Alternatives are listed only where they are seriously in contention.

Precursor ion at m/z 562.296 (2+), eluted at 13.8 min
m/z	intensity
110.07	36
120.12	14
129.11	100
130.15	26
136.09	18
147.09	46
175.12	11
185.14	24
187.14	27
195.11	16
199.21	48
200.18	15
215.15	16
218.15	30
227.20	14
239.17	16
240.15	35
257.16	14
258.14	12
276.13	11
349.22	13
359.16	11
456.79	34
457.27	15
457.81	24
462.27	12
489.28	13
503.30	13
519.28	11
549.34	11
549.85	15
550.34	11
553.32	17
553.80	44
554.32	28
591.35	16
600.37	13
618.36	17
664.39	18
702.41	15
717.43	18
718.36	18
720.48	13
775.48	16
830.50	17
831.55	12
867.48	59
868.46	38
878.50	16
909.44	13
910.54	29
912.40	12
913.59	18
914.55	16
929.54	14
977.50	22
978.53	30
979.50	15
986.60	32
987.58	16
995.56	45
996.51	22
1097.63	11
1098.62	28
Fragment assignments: y1 147.09 | y2 218.15 | y3 349.22 | y4 462.27 | y5 591.35 | y6 720.48 | y7 867.48 | y8 995.56 | b2 257.16 | b6 775.48 | b8 977.50 | y1-H2O 129.11 | y6-H2O 702.41 | b2-H2O 239.17 | b2-NH3 240.15 | a7 878.50 | b8(2+) or y8-H2O(2+) 489.28 | parent-H2O(2+) 553.32 | immonium F 120.12 | y7 M+1 868.46 | y8 M+1 996.51
Best candidate: KQFEELMAK 99%
Modified residues: none
Theoretical neutral mass: 1122.5743 Da
Intensity explained: 41%
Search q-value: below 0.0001
Source protein: Sulfurtransferase (Nmar_0441, A9A5D8)
Protein's organism: Nitrosopumilus maritimus

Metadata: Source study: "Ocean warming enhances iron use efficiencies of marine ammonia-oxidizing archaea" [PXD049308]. The sample was sourced from Nitrosopumilus maritimus SCM1. Sample conditions: strain: SCM1; material: whole cells; medium: trace metal clean medium with 1 mM ammonia. Digest: trypsin. The instrument used was Orbitrap Fusion. Fragments were measured at unit resolution, so match them within 0.5 m/z.